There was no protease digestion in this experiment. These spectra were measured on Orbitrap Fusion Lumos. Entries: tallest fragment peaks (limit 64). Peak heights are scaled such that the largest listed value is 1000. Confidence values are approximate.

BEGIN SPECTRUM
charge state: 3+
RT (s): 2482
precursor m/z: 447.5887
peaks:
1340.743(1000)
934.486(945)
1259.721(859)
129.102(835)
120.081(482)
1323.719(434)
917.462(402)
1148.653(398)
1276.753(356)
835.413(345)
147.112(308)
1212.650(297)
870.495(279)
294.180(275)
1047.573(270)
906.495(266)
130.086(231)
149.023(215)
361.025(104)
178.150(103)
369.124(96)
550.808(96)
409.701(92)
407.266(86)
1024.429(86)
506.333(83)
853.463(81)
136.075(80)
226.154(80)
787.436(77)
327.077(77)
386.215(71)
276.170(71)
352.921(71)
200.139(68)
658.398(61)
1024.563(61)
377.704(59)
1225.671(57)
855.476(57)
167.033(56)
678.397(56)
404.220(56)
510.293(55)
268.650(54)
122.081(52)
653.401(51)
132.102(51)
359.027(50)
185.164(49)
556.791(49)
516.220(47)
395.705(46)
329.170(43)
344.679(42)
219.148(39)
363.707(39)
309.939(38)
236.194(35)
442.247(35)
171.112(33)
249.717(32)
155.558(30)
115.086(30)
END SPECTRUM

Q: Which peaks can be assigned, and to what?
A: 147.112 is y1 +K, 294.180 is y2 +F, 407.266 is y3 +I, 506.333 is y4 +V, 653.401 is y5 +F, 1212.650 is y10, 344.679 is b6(2+), 835.413 is b7 +F, 934.486 is b8 +V, 1047.573 is b9 +I, 129.102 is y1-18, 130.086 is y1-17, 276.170 is y2-18, 1148.653 is y10-64, 409.701 is b7-17(2+), 870.495 is b8-64, 917.462 is b8-17, 906.495 is a8, 1340.743 is precursor, 120.081 is immonium F

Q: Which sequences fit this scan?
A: KM[Oxidation]RGQAFVIFK
Probability: 99%

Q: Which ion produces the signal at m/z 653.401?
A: m/z: 653.401 | Ion: y5 | Description: the last 5 residues (FVIFK), charge 1+

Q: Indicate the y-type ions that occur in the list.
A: y1, y2, y3, y4, y5 and y10.